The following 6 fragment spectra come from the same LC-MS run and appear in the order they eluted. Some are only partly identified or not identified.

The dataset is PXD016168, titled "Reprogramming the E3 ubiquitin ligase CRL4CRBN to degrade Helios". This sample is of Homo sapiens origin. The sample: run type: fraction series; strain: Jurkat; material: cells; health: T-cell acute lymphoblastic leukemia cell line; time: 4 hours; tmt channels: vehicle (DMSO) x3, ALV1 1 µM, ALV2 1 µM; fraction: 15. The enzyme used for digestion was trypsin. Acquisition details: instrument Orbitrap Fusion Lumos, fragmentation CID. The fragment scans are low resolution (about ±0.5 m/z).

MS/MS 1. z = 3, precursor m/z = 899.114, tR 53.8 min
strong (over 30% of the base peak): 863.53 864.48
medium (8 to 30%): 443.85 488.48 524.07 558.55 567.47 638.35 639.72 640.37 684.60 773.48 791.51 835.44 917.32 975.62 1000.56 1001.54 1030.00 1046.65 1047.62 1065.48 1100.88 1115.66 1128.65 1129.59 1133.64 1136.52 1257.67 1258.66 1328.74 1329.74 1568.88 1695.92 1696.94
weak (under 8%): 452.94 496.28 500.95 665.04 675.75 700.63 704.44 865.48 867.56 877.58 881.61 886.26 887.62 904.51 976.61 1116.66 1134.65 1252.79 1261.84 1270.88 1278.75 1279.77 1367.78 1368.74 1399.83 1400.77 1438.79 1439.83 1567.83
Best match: [TMT6plex]-TQSSASLAASYAAQ[Deamidated]QHPQAAASYR
ID confidence: medium
Other candidates: [TMT6plex]-TQSSASLAASYAAQQ[Deamidated]HPQAAASYR [very low]
Ion assignments (best match): 488.48 b8^2 | 496.28 y4 | 500.95 y9^2 | 524.07 b9^2 | 567.47 y5 | 638.35 y6 | 684.60 b12^2 | 700.63 y13^2 | 704.44 b5 | 791.51 b6 | 863.53 y8 | 864.48 y8 isotope | 904.51 b7 | 917.32 b16^2 | 975.62 b8 | 976.61 b8 isotope | 1000.56 y9 | 1001.54 y9 isotope | 1030.00 b18^2 | 1046.65 b9 | 1047.62 b9 isotope | 1065.48 b19^2 | 1100.88 b20^2 | 1115.66 b10-H2O | 1128.65 y10 | 1129.59 y10 isotope | 1133.64 b10 | 1134.65 b10 isotope | 1136.52 b21^2 | 1257.67 y11 | 1258.66 y11 isotope | 1278.75 b11-H2O | 1328.74 y12 | 1367.78 b12 | 1399.83 y13 | 1400.77 y13 isotope | 1438.79 b13 | 1567.83 b14 | 1695.92 b15 | 1696.94 b15 isotope

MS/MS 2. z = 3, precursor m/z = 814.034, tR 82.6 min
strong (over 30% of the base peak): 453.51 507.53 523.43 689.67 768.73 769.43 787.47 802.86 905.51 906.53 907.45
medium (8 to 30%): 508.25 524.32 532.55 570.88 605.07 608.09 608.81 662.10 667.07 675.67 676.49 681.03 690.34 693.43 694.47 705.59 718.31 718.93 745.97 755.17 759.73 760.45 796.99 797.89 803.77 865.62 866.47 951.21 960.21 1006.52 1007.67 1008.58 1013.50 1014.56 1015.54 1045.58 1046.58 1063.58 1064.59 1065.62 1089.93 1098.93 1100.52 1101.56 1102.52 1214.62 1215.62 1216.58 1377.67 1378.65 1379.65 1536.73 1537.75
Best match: [TMT6plex]-M[Oxidation]GMGNNYSGGYGTPDGLGGYGR[Methyl]
ID confidence: very low
Other candidates: [TMT6plex]-MGM[Oxidation]GNNYSGGYGTPDGLGGYGR[Methyl] [very low]
Ion assignments (best match): 453.51 y9^2 | 507.53 b7^2 | 523.43 y5 | 524.32 y5 isotope | 532.55 y11^2 | 689.67 b11^2 | 693.43 y7 | 768.73 b13^2 | 865.62 b15-H2O^2 | 905.51 y9 | 1006.52 y10 | 1007.67 b19-H2O^2 | 1013.50 b7 | 1063.58 y11 | 1100.52 b8 | 1101.56 b8 isotope | 1214.62 b10 | 1377.67 b11

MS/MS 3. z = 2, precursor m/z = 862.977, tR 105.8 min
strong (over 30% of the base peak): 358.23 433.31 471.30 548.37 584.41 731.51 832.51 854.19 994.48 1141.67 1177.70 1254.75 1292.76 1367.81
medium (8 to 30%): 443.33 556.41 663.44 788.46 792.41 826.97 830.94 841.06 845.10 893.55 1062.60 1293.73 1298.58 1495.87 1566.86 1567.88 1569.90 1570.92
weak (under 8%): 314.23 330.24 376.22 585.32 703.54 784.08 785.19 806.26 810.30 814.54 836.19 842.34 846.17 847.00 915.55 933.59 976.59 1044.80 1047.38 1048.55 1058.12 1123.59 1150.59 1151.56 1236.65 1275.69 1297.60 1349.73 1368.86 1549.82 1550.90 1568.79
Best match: [TMT6plex]-QLIFTTEDN[Deamidated]GK[TMT6plex]
ID confidence: high
Modified residues: a TMT 6/10/11-plex tag on the N-terminus, deamidation on N9 and a TMT 6/10/11-plex tag on K11
Bonds covered: 10 of 10
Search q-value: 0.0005
Ion assignments: 330.24 a1 | 358.23 b1 | 376.22 y1 | 433.31 y2 | 443.33 a2 | 471.30 b2 | 548.37 y3 | 556.41 a3 | 584.41 b3 | 585.32 b3 isotope | 663.44 y4 | 703.54 a4 | 731.51 b4 | 792.41 y5 | 814.54 b5-H2O | 832.51 b5 | 854.19 parent-H2O^2 | 893.55 y6 | 915.55 b6-H2O | 933.59 b6 | 976.59 y7-H2O | 994.48 y7 | 1062.60 b7 | 1123.59 y8-H2O | 1141.67 y8 | 1177.70 b8 | 1236.65 y9-H2O | 1254.75 y9 | 1275.69 b9-NH3 | 1292.76 b9 | 1293.73 b9 isotope | 1367.81 y10 | 1368.86 y10 isotope

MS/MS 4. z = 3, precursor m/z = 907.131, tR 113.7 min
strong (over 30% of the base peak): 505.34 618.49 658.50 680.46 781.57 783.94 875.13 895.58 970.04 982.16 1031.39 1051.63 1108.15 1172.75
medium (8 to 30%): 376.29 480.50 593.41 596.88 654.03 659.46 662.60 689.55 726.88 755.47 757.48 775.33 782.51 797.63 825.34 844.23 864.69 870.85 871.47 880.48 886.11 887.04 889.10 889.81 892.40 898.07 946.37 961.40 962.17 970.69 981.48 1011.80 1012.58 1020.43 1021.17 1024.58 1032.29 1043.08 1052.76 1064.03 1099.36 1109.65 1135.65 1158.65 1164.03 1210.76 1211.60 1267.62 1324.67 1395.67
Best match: [TMT6plex]-LHISPSNMTNQNT[Formyl]NEYLEK[TMT6plex]
ID confidence: fairly high
Modified residues: a TMT 6/10/11-plex tag on the N-terminus, formylation on T13 and a TMT 6/10/11-plex tag on K19
Bonds covered: 13 of 18
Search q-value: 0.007
Ion assignments: 376.29 y1 | 505.34 y2 | 593.41 b3 | 596.88 b9-H2O^2 | 618.49 y3 | 654.03 b10-H2O^2 | 680.46 b4 | 689.55 y9-H2O^2 | 726.88 b11^2 | 755.47 y10^2 | 781.57 y4 | 782.51 y4 isotope | 783.94 b12^2 | 871.47 y12^2 | 970.04 b15^2 | 1020.43 y15^2 | 1024.58 y6 | 1051.63 b16^2 | 1064.03 y16^2 | 1108.15 b17^2 | 1109.65 b8 | 1135.65 y7-H2O | 1172.75 b18^2 | 1210.76 b9 | 1267.62 y8 | 1324.67 b10 | 1395.67 y9

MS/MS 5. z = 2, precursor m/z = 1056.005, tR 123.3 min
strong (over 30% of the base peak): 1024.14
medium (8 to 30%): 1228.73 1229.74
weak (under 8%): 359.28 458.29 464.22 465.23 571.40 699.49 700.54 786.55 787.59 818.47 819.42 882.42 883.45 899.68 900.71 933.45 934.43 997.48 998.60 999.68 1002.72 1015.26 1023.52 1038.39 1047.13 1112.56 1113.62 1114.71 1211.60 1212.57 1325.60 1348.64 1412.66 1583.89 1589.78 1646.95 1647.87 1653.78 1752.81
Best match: [TMT6plex]-EVLQSLVDDGM[Oxidation]VDC[Carbamidomethyl]ER with an M+1 precursor
ID confidence: high
Modified residues: a TMT 6/10/11-plex tag on the N-terminus, oxidation on M11 and carbamidomethylation on C14
Bonds covered: 9 of 15
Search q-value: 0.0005
Ion assignments: 359.28 b1 | 464.22 y3 | 465.23 y3 isotope | 571.40 b3 | 699.49 b4 | 700.54 b4 isotope | 786.55 b5 | 787.59 b5 isotope | 882.42 y7 | 899.68 b6 | 900.71 b6 isotope | 997.48 y8 | 998.60 b7 | 999.68 b7 isotope | 1113.62 b8 | 1228.73 b9 | 1646.95 b13

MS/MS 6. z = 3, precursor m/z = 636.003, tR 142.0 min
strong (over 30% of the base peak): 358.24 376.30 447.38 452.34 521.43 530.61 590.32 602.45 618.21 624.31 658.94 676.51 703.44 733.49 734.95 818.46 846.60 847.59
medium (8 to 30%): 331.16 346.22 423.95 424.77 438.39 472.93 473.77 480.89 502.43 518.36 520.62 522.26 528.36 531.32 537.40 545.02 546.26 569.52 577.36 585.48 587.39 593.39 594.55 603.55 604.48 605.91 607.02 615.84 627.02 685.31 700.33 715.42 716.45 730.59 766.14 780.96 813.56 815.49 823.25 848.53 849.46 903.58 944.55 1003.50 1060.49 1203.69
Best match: [TMT6plex]-FSLVGIGGQDLN[Deamidated]EGNR
ID confidence: fairly high
Modified residues: a TMT 6/10/11-plex tag on the N-terminus and deamidation on N12
Bonds covered: 11 of 15
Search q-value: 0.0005
Ion assignments: 346.22 y3 | 480.89 b8^2 | 502.43 y9^2 | 530.61 y10^2 | 545.02 b9^2 | 577.36 b3 | 587.39 y11^2 | 590.32 y5 | 593.39 b10-H2O^2 | 602.45 b10^2 | 607.02 y12-H2O^2 | 615.84 y12^2 | 658.94 b11^2 | 676.51 b4 | 703.44 y6 | 716.45 b12^2 | 733.49 b5 | 780.96 b13^2 | 818.46 y7 | 846.60 b6 | 847.59 b6 isotope | 903.58 b7 | 1003.50 y9 | 1060.49 y10 | 1203.69 b10